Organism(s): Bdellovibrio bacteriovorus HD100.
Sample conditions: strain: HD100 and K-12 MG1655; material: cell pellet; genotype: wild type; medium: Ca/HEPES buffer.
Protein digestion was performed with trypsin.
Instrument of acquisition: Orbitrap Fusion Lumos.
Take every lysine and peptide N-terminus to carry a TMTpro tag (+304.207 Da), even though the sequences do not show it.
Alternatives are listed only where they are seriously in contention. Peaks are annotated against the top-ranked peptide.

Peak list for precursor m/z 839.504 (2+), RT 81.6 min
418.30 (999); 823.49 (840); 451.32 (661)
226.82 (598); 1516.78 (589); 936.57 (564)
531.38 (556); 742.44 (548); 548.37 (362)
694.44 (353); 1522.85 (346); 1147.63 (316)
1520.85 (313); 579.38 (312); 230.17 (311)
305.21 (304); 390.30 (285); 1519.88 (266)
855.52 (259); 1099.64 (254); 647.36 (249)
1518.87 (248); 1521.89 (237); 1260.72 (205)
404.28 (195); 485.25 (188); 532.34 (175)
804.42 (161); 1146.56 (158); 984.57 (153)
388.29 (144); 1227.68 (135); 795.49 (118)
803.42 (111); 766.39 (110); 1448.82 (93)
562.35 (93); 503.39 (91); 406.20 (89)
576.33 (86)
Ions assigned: 451.32 (y1); 579.38 (y2); 742.44 (y3); 855.52 (y4); 984.57 (y5); 1147.63 (y6); 1260.72 (y7); 418.30 (b1); 531.38 (b2); 694.44 (b3); 823.49 (b4); 936.57 (b5); 1099.64 (b6); 1227.68 (b7); 562.35 (y2-NH3); 390.30 (a1); 503.39 (a2); 795.49 (a4); 406.20 (internal IYE); 305.21 (whole tag)
Sequences that fit:
1) LIYEIYQK, probability 99%
Elemental formula: C68[13C]14H130N12[15N]4O20 | Monoisotopic mass: 1676.9998 Da | Cleavages seen: 7 of 7 | Protein: Uncharacterized protein (Bd0319, Q6MQY3) | Residues: 138-145 | Taxon: Bdellovibrio bacteriovorus